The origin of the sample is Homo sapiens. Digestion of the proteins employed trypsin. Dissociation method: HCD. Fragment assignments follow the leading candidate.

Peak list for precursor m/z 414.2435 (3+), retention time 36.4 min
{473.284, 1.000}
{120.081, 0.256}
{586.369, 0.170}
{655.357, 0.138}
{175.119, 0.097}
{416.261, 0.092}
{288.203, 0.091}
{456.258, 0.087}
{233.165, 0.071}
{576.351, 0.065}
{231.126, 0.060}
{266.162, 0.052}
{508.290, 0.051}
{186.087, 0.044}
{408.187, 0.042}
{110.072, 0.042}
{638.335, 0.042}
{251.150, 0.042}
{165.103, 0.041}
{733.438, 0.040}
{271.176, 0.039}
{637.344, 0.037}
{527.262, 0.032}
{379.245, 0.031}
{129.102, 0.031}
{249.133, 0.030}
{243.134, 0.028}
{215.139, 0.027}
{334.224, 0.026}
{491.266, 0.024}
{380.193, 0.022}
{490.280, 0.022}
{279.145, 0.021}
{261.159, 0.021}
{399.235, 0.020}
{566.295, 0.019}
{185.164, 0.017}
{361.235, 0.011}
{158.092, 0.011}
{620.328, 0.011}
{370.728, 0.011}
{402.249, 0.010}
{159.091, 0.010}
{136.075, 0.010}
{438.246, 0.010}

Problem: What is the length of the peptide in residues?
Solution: 10 residues.

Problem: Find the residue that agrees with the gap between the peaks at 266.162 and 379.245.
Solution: Delta = 113.083; match: leucine or isoleucine (L/I) (residue mass 113.084).

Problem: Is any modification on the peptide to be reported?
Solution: No reportable modification.

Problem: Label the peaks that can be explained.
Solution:
175.119 y1
288.203 y2
416.261 y3
473.284 y4
586.369 y5
733.438 y6
266.162 b2
379.245 b3
508.290 b4
655.357 b5
158.092 y1-NH3
271.176 y2-NH3
399.235 y3-NH3
456.258 y4-NH3
249.133 b2-NH3
361.235 b3-H2O
490.280 b4-H2O
491.266 b4-NH3
637.344 b5-H2O
638.335 b5-NH3
186.087 GQ internal
215.139 LE-CO internal
233.165 FL-CO internal
243.134 LE internal
251.150 HL internal
261.159 FL internal
380.193 HLE internal
527.262 HLEF internal
110.072 imm H
120.081 imm F

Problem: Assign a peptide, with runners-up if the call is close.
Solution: KHLEFLGQLR, probability 99%

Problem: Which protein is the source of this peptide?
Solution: Kinesin light chain 4 (KLC4, Q9NSK0), residues 145 to 154.